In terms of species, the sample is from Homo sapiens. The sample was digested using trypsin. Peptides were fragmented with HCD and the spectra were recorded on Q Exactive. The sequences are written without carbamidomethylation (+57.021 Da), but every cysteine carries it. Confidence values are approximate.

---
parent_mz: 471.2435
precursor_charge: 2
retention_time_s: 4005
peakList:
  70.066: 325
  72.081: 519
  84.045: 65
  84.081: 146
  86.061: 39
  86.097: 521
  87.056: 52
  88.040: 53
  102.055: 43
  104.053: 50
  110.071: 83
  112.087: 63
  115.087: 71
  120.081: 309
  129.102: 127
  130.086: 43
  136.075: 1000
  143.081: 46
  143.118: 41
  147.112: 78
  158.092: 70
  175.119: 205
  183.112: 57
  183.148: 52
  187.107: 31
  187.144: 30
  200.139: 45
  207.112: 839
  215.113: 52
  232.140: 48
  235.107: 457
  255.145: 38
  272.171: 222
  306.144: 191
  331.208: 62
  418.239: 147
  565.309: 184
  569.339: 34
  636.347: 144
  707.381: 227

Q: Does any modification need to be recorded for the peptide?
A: No, nothing to report.

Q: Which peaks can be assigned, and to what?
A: y1 (175.119); y2 (232.140); y3 (331.208); y4 (418.239); y5 (565.309); y6 (636.347); y7 (707.381); b2 (235.107); b3 (306.144); y1-NH3 (158.092); y2-NH3 (215.113); a2 (207.112); internal AA-CO (115.087); internal AA (143.081); internal SV (187.107); imm(V) (72.081); imm(R-NH3) (112.087); imm(F) (120.081); imm(Y) (136.075)

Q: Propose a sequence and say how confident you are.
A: AYAAFSVGR (prob. 99%)

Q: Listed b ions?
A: b2 and b3.

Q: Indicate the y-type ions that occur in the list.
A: y1, y2, y3, y4, y5, y6 and y7.

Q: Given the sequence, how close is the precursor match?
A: Expected m/z 471.2456; deviation -4.5 ppm.

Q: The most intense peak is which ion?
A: The ion at m/z 136.075 is imm(Y), corresponding to the immonium ion of tyrosine.